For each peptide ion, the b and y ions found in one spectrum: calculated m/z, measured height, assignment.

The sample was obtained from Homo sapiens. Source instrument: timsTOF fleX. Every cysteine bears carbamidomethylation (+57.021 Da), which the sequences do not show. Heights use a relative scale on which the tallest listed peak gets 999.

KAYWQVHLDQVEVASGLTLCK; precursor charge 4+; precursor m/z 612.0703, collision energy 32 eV
749.38	183	b12(2+)
776.41	483	b6
834.43	183	b14(2+)
849.45	516	y8
906.46	799	b16(2+)
913.47	999	b7
948.52	766	y9
963.00	333	b17(2+)
1026.55	233	b8
1141.58	350	b9

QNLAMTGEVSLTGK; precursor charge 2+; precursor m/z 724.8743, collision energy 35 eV
558.27	517	b5
716.34	999	b7
891.48	752	y9
944.45	141	b9
1022.52	881	y10
1093.56	141	y11

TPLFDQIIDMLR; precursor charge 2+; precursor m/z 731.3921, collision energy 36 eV
574.29	524	b5
760.44	134	y6
888.50	378	y7
928.51	366	b8
1003.52	999	y8
1043.54	280	b9
1150.59	158	y9

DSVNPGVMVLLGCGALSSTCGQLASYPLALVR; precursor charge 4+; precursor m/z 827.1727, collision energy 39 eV
416.18	315	b4
513.23	248	b5
570.25	483	b6
669.32	255	b7
831.51	248	y7
899.43	349	b9
918.49	402	y17(2+)
918.54	375	y8
982.52	349	y19(2+)
989.58	999	y9
1012.51	516	b10
1125.60	322	b11

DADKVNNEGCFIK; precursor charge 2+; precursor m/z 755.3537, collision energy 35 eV
757.35	999	b7
867.40	734	y7
886.39	139	b8
981.45	557	y8
1080.51	139	y9

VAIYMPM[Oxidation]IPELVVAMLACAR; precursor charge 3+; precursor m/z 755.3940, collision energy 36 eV
721.35	182	y6
792.39	218	y7
795.41	508	y14(2+)
843.94	381	y15(2+)
891.45	690	y8
935.47	999	b8
990.52	654	y9
1103.61	182	y10
1161.57	636	b10

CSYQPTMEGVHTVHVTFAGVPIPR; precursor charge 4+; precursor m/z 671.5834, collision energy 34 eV
411.13	703	b3
636.24	915	b5
843.98	999	y16(2+)
856.50	478	y8
868.33	141	b7
908.50	915	y17(2+)
914.41	732	b16(2+)
957.55	352	y9
974.02	886	y18(2+)
1024.54	295	y19(2+)
1054.40	141	b9
1056.62	492	y10
1073.07	619	y20(2+)
1193.68	830	y11
1393.80	450	y13